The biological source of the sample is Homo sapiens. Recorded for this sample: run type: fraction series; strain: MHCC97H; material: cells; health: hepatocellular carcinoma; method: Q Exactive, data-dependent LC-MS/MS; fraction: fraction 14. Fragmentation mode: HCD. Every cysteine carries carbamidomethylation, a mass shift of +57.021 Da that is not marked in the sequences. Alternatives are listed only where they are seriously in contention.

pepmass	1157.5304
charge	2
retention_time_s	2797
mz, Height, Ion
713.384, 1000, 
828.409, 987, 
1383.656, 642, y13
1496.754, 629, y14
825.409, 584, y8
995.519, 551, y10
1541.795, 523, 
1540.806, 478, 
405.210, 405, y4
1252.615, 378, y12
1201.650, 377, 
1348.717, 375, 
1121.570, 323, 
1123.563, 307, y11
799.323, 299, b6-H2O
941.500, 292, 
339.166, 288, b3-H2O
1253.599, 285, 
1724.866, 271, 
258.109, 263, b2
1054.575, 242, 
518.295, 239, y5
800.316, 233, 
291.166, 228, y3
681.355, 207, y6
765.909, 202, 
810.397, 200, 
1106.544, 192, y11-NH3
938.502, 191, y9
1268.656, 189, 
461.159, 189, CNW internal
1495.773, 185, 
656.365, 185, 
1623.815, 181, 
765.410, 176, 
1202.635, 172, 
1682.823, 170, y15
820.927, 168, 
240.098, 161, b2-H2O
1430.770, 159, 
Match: EQVCNWLMEQGLGSYLNSGK as its M+1 isotope [0.65]; else EQVCN(+0.98)WLMEQGLGSYLNSGK [0.25]
Either deamidation, or the instrument picked a heavier isotope.
Protein match: Liprin-beta-1 (PPFIBP1, Q86W92); Residues: 650-669